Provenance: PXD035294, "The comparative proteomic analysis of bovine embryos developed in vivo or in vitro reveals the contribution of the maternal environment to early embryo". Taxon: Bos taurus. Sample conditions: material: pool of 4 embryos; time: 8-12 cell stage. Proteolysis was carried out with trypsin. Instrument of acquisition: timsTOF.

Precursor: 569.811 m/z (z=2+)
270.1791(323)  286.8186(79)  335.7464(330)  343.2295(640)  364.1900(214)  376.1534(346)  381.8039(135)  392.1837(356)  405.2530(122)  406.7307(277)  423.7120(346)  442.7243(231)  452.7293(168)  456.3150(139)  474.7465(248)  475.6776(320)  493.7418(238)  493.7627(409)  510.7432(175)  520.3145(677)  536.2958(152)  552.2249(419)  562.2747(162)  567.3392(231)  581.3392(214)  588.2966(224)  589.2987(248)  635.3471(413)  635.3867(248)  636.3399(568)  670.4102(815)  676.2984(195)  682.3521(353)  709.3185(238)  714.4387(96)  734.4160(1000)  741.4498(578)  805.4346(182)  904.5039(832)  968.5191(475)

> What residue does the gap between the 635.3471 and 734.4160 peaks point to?
The difference is 99.0689, which corresponds to valine (V), residue mass 99.0684.

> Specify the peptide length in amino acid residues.
10 amino acid residues.

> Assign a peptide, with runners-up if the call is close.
{"AVYAVDLM(+15.99)LK": "high, 99%"}

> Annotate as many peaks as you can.
y6 (734.4160) | y4 (520.3145) | y7-CH4SO (741.4498) | y8 (968.5191) | y5 (635.3471) | internal DLM(+15.99) (376.1534)

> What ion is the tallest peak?
Assignment for m/z 734.4160: y6, i.e. the last 6 residues (VDLMLK), charge 1+.

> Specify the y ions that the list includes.
y4, y5, y6 and y8.

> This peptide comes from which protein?
Tubulin tyrosine ligase like 12 (TTLL12, Q08E58), residues 590 to 599.

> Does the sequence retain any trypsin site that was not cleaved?
No site was missed.